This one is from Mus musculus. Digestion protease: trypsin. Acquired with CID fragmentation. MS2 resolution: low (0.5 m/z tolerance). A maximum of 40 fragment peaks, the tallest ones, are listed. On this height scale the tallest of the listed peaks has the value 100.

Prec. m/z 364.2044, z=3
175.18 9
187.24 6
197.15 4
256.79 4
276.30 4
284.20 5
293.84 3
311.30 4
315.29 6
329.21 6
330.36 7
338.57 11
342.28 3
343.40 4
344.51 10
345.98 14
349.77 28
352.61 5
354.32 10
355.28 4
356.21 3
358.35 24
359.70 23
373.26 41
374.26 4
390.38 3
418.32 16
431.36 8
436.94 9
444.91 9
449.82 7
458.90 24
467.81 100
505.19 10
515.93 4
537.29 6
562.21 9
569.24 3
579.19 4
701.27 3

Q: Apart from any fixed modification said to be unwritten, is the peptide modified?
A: Yes, the following: a TMT 6/10/11-plex tag on the N-terminus.

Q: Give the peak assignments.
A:
y1 +R 175.18
y2 +T 276.30
y3 +P 373.26
y5++ +GR 293.84
b2 +(+229.16)-GM 418.32
b3 +S 505.19
b4 +G 562.21
b5++ +R 359.70
b7++ +PT 458.90
a2 390.38
precursor-H2O+++ 358.35
y3 13C 374.26

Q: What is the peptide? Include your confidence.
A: (+229.16)-GMSGRPTR
Confidence: 99%

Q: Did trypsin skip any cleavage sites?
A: Zero missed sites.

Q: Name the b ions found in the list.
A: b2, b3, b4, b5 and b7.